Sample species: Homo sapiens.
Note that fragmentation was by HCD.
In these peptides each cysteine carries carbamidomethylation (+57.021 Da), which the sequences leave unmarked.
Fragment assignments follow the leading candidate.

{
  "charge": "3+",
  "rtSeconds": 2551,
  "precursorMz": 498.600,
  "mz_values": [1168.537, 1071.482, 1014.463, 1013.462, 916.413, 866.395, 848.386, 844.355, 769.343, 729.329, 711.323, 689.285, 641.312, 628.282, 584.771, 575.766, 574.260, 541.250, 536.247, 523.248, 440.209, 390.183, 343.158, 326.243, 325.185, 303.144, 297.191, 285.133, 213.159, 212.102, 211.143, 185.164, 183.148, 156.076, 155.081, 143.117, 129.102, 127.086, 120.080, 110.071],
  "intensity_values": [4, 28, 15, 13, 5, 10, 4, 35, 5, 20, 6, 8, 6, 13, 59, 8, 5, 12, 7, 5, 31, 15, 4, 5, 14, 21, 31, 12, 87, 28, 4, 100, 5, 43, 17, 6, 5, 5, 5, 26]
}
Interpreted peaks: y1 156.076, y2 303.144, y4 541.250, y5 628.282, y6 729.329, y7 844.355, y9 1014.463, y10 1071.482, y10++ 536.247, y11 1168.537, y11++ 584.771, y11+++ 390.183, y12++ 641.312, b2 213.159, b3 326.243, y2-H2O 285.133, y6-H2O 711.323, y11-H2O++ 575.766, a2 185.164, internal-PG-CO 127.086, internal-PG 155.081, internal-IP-CO 183.148, internal-IP 211.143, internal-PGG 212.102, internal-IPGG 325.185, internal-GGID 343.158, internal-PGGID 440.209, immonium H 110.071, immonium F 120.080
Peptide call: LVIPGGIDTSTHFH, fairly confident
Theoretical neutral mass: 1492.7674 Da | Cleavages seen: 10 of 13 | From protein: Dihydropyrimidinase-related protein 5 (DPYSL5, Q9BPU6) | Organism: Homo sapiens | Neutral mass: 1492.778 Da | Stretches of unproven order: L1-V2, G6-I7, T11-H12